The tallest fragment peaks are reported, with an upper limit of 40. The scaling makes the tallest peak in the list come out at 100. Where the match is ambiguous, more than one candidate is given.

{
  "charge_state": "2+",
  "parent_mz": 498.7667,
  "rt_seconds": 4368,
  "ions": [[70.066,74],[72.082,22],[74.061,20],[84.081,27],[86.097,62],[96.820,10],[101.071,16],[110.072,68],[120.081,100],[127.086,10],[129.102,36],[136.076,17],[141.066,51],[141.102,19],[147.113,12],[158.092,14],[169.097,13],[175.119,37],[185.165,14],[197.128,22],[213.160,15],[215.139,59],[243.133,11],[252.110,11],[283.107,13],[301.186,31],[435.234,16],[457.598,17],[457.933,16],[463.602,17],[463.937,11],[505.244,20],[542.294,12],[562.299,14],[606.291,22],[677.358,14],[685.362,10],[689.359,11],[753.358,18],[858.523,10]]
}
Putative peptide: YRLEPYR
Probability correct: 90%
Mods: none
Calculated monoisotopic mass: 995.5189 Da
Measured neutral mass: 995.519 Da
Ions assigned: 70.066 imm(P), 86.097 imm(L/I), 136.076 imm(Y), 158.092 y1-NH3, 175.119 y1, 435.234 y3, 562.299 b4, 677.358 y5

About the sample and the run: The protease here was trypsin. Fragmentation: HCD; instrument: Q Exactive.